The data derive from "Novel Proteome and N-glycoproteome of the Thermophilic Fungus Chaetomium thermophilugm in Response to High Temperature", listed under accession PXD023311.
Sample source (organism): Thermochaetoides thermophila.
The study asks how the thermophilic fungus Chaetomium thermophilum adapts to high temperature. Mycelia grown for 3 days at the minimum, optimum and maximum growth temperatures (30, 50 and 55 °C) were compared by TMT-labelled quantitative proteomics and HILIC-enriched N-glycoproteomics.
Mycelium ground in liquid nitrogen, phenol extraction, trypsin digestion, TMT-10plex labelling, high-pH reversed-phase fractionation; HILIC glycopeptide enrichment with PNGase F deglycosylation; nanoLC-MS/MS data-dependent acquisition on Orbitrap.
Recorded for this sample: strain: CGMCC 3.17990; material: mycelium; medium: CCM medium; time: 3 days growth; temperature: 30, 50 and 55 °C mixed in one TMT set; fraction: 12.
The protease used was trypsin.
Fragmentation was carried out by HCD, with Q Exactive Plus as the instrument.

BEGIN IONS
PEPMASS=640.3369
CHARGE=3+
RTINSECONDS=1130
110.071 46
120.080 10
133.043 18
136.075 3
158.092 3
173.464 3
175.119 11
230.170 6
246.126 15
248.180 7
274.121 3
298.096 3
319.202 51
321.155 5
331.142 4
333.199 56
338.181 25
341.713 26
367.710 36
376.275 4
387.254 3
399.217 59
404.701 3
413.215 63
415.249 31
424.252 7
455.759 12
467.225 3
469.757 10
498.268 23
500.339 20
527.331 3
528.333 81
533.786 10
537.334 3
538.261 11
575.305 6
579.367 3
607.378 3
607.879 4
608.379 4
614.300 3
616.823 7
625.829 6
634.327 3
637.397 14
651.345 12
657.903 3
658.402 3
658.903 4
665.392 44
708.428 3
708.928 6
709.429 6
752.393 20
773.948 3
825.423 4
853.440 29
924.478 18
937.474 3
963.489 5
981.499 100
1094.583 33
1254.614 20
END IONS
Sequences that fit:
1. [TMT6plex]-GQLHC[Carbamidomethyl]IGATTLAEYR 99%
Formula: C80[13C]4H136N23[15N]O25S
Calculated mass: 1917.9934 Da
Precursor error: -2.3 ppm
Backbone bonds with an ion: 13 of 14
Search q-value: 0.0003
Protein's organism: Chaetomium thermophilum
Residues whose order the peaks leave open: G1-Q2
Matched peaks: {"imm(H)": 110.071, "imm(C(cam))": 133.043, "imm(Y)": 136.075, "y1-NH3": 158.092, "y1": 175.119, "intact tag": 230.170, "int C[Carbamidomethyl]I-CO": 246.126, "int C[Carbamidomethyl]I": 274.121, "int HC[Carbamidomethyl]": 298.096, "y2-NH3": 321.155, "int C[Carbamidomethyl]IG": 331.142, "b4^2+": 333.199, "y2": 338.181, "a2": 387.254, "b5-NH3^2+": 404.701, "b5^2+": 413.215, "b2": 415.249, "y3": 467.225, "b6^2+": 469.757, "b7^2+": 498.268, "a3": 500.339, "b3": 528.333, "b8^2+": 533.786, "y4": 538.261, "b9-H2O^2+": 575.305, "b10-H2O^2+": 625.829, "a4": 637.397, "y5": 651.345, "b4": 665.392, "y6": 752.393, "b5": 825.423, "y7": 853.440, "y8": 924.478, "y9-H2O": 963.489, "y9": 981.499, "y10": 1094.583, "y11": 1254.614}